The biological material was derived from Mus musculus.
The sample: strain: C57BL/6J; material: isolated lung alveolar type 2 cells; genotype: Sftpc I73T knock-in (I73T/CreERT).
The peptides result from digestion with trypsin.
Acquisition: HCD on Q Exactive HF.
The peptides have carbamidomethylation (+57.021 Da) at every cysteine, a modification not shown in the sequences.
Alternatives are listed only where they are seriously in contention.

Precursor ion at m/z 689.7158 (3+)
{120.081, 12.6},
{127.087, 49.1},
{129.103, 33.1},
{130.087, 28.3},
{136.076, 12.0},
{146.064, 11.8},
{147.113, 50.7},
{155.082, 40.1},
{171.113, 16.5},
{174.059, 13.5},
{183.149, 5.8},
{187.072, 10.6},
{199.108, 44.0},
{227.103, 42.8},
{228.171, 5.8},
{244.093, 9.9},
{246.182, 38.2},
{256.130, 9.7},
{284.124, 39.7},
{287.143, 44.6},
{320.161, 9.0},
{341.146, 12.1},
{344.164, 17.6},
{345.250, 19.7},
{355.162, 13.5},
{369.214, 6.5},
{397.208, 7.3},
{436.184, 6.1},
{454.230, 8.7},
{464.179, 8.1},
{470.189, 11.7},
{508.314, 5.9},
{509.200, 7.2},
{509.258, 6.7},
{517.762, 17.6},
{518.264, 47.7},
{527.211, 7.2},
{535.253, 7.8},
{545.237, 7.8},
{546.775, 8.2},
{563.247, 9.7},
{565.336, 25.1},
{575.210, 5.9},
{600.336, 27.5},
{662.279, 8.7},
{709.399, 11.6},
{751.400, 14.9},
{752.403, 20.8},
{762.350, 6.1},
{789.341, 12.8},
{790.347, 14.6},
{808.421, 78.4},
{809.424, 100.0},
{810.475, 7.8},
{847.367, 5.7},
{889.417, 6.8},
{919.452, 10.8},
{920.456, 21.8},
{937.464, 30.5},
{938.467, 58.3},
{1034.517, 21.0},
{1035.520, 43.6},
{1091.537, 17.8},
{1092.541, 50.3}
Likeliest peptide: GAGKAPLNVQFSSPLPGEAVK, fairly confident
Mods: none | Elemental formula: C93H151N25O28 | Monoisotopic mass: 2066.1160 Da | Explained intensity: 16% | Cleavages seen: 5 of 20 | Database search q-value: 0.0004 | From protein: Filamin-B (Flnb, Q80X90) | Precursor neutral mass: 2066.126 Da
Fragment matches: 147.11 y1; 246.18 y2; 129.10 y1-H2O; 130.09 y1-NH3; 600.34 y6; 120.08 imm F; 709.40 b8; 810.48 y8; 228.17 y2-H2O